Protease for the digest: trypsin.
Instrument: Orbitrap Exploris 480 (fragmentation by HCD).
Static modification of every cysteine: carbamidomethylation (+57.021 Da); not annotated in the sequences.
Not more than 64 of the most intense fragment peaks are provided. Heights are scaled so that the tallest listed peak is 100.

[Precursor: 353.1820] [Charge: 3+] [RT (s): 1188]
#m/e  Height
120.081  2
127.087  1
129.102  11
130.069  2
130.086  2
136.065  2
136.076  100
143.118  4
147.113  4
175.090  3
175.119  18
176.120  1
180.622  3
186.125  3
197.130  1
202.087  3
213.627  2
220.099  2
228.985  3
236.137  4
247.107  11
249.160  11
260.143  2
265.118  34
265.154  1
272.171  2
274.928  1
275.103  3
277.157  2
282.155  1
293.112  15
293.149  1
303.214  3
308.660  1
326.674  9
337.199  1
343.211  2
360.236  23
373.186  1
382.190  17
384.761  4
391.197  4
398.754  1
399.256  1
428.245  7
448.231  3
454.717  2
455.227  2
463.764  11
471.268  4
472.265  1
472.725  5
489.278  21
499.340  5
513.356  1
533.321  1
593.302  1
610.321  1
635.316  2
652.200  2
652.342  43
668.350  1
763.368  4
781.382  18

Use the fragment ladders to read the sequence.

Since the precursor at m/z 353.1820 has charge 3+, its neutral mass is 1056.524 Da.

We read the y series from the C-terminus, starting from water plus a proton (19.018):
y1 175.119: +156.101 = R
y2 303.214: +128.095 = K
y3 360.236: +57.022 = G
y4 489.278: +129.042 = E
y5 652.342: +163.064 = Y
y6 781.382: +129.040 = E
MH+ exceeds the last y ion by 276.15, corresponding to perhaps L/I + Y (order unknown)

These steps get as far as <gap 276.15>EYEGKR, leaving the gaps open.

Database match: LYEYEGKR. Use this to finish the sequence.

276.15: LY, 276.147 by calculation
Its calculated mass is 1056.524 Da, and the precursor gives 1056.524.

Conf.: 99%
Annotated peaks:
ion	m/z
y1	175.12
y2	303.21
y3	360.24
y3²⁺	180.62
y4	489.28
y5	652.34
y5²⁺	326.67
y6	781.38
y6²⁺	391.20
y7²⁺	472.73
b2	277.16
y3-NH3	343.21
y4-H2O	471.27
y4-H2O²⁺	236.14
y5-NH3	635.32
y6-H2O	763.37
y6-H2O²⁺	382.19
a2	249.16
internal GK	186.13
internal YE-CO	265.12
internal YE-H2O	275.10
internal YE	293.11
imm Y	136.08